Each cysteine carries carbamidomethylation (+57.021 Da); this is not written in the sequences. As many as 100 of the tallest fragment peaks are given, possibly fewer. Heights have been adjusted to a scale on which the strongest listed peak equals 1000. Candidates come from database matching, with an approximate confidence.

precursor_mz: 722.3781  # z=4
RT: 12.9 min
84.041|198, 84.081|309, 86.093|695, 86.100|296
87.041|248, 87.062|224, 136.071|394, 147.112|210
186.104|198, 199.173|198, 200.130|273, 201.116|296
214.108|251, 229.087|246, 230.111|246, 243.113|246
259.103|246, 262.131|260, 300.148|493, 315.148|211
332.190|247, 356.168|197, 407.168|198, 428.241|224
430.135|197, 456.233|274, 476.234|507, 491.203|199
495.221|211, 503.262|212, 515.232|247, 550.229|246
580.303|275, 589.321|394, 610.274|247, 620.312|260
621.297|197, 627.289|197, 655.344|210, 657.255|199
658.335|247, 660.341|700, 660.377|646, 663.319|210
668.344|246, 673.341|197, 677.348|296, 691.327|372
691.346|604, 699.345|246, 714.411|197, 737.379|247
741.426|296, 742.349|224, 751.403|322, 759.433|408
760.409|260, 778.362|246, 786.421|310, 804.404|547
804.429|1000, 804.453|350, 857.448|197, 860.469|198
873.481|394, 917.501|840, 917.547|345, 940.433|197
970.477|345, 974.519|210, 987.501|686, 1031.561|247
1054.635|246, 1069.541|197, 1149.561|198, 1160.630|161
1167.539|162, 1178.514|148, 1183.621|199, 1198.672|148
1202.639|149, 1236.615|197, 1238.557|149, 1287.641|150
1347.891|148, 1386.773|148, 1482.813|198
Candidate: KTQFDALIGNANNLVSNVNNVALDVDK
Probability correct: 0.99
Mass error: -1.7 ppm | Intensity explained: 31% | Cleavages seen: 13 of 26 | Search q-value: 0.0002 | Observed mass: 2885.483 Da | Order taken from the database: K1-D5, N10-A11, N12-V15, S16-V18, V21-A22, D24-D26
Assignments: 804.429 -> b7, 917.501 -> b8, 987.501 -> y9, 691.346 -> b6, 476.234 -> y4, 759.433 -> y7, 589.321 -> y5, 873.481 -> y8, 970.477 -> y9-NH3, 786.421 -> b7-H2O, 84.081 -> immonium K-NH3, 741.426 -> y7-H2O, 580.303 -> b11(2+), 620.312 -> b5, 230.111 -> y4-NH3(2+), 147.112 -> y1, 974.519 -> b9, 673.341 -> b6-H2O, 1069.541 -> y10-NH3, 1287.641 -> y12

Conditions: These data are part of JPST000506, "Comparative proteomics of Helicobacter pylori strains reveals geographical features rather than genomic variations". The sample: organism: Helicobacter pylori. Proteolytic enzyme: trypsin.